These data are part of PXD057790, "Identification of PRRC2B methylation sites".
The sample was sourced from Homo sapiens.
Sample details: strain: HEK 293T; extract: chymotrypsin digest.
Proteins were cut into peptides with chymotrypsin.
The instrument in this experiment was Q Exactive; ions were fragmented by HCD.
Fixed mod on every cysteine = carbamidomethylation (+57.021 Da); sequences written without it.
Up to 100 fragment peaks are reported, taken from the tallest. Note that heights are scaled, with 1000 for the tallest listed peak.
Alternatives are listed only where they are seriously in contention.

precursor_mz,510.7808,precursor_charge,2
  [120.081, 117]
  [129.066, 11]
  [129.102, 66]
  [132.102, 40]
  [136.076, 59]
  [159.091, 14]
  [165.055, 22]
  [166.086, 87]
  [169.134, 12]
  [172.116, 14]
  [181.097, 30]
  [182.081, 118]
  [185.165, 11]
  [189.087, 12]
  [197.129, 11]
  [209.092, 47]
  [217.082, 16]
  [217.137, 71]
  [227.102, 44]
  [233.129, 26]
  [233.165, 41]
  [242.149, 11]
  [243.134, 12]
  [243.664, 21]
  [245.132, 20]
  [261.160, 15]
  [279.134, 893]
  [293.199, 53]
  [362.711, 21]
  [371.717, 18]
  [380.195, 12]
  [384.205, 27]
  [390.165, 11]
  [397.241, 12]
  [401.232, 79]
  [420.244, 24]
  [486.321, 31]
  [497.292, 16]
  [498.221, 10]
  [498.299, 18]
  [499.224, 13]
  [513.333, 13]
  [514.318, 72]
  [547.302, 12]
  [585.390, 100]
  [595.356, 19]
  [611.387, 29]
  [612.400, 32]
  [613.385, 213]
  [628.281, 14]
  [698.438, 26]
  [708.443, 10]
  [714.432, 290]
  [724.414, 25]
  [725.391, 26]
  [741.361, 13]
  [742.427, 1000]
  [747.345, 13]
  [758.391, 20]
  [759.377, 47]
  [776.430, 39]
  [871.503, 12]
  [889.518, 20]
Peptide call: MLRIVEPY
Est. probability: 0.99
PTMs: none | Monoisotopic mass: 1019.5474 Da | Cleavages seen: 7 of 7 | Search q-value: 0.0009 | Measured neutral mass: 1019.547 Da | Termini: one end was not made by the enzyme | Order not shown by the fragments: none
Identified fragments:
- b6, 742.427
- y2, 279.134
- a6, 714.432
- b5, 613.385
- y1, 182.081
- a5, 585.390
- b3, 401.232
- b4, 514.318
- a2, 217.137
- immonium Y, 136.076
- int(EP-H2O), 209.092
- int(EP), 227.102
- y6, 776.430
- a4, 486.321
- b3-NH3, 384.205
- b6-H2O, 724.414
- b7 2+, 420.244
- b6-H2O 2+, 362.711
- b2, 245.132
- y7, 889.518
- b6 2+, 371.717
- b4-NH3, 497.292
- y7-H2O, 871.503
- y3-H2O, 390.165